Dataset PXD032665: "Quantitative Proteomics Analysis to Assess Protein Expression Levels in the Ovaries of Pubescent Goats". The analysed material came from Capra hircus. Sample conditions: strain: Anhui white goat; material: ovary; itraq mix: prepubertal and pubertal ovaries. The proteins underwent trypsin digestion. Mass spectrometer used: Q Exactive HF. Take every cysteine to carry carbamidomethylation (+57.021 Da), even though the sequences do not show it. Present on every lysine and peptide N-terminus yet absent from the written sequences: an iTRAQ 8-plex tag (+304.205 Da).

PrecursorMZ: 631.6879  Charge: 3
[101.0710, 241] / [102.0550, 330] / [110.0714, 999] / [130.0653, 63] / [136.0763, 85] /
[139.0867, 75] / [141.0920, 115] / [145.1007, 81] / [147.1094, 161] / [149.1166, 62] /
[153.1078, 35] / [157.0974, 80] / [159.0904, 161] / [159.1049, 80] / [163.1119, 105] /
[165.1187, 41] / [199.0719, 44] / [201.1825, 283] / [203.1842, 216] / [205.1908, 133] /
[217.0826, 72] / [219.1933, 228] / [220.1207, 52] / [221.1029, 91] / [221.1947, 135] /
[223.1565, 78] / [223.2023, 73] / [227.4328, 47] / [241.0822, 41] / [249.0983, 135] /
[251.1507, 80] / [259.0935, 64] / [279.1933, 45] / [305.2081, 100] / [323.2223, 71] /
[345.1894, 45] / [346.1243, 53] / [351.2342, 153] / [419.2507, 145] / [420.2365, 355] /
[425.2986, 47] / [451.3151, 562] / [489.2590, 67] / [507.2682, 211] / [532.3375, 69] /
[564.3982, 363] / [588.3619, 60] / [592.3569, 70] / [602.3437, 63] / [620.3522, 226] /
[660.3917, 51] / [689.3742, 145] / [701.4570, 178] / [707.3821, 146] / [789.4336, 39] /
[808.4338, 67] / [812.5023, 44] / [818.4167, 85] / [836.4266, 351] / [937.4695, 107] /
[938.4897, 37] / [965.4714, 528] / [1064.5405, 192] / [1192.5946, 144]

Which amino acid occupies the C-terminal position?
K (lysine).

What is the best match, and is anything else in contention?
DSLSEEVQHLK [secure]

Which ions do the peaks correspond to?
immonium Q	101.0710
immonium E	102.0550
immonium H	110.0714
int. SE-18	199.0719
int. SE	217.0826
int. EE-18	241.0822
int. HL	251.1507
int. EE	259.0935
cleaved tag	305.2081
int. SEE	346.1243
y(3)^2+	351.2342
b(1)	420.2365
y(1)	451.3151
b(2)-18	489.2590
b(2)	507.2682
y(2)	564.3982
a(3)	592.3569
b(3)-18	602.3437
b(3)	620.3522
b(4)-18	689.3742
y(3)	701.4570
b(4)	707.3821
a(5)	808.4338
b(5)-18	818.4167
b(5)	836.4266
a(6)	937.4695
b(6)	965.4714
b(7)	1064.5405
b(8)	1192.5946

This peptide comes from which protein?
Golgin B1 (GOLGB1, A0A452GBN0), residues 1745 to 1755; the same sequence is also encoded elsewhere (other genes: 3).

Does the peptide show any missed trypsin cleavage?
Zero.